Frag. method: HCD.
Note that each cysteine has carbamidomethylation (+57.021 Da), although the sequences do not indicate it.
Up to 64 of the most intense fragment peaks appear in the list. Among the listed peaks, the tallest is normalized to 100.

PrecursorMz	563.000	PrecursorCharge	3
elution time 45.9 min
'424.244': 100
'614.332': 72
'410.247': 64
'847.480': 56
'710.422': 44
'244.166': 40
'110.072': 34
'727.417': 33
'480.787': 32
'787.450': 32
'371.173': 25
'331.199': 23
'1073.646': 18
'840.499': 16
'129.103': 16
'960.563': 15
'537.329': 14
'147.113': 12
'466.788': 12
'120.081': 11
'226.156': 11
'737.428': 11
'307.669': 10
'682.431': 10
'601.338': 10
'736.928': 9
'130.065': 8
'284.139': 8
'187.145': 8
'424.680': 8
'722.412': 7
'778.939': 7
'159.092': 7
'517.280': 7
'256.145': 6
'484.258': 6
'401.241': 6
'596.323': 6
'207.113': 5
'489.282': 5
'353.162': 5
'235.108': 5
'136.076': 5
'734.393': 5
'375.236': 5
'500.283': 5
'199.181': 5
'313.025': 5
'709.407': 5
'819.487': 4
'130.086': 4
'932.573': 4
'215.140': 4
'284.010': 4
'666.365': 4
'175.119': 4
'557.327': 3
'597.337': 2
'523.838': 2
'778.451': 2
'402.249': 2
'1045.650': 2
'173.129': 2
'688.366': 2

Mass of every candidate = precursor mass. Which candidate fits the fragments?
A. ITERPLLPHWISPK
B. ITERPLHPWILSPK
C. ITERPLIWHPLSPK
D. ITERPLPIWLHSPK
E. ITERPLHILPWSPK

Choice E, ITERPLHILPWSPK. Number of matched b and y ions: 11 for A, 14 for B, 11 for C, 11 for D and 22 for E.

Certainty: 99%
Assigned peaks: 110.07: immonium H, 129.10: y1-H2O, 130.09: y1-NH3, 147.11: y1, 159.09: immonium W, 187.15: a2, 215.14: b2, 226.16: y2-H2O, 244.17: y2, 256.15: int PW-CO, 284.14: int PW, 307.67: y5^2+, 331.20: y3, 353.16: int PWS-H2O, 371.17: int PWS, 424.24: b7^2+, 480.79: b8^2+, 484.26: int LPWS, 489.28: y8^2+, 500.28: b4, 517.28: y4, 537.33: b9^2+, 596.32: y5-H2O, 597.34: b5, 614.33: y5, 682.43: a6, 709.41: y6-H2O, 710.42: b6, 722.41: b12^2+, 727.42: y6, 736.93: y12^2+, 737.43: y12^2+ isotope, 778.45: y13-H2O^2+, 778.94: y13-NH3^2+, 787.45: y13^2+, 819.49: a7, 840.50: y7, 847.48: b7, 932.57: a8, 960.56: b8, 1045.65: a9, 1073.65: b9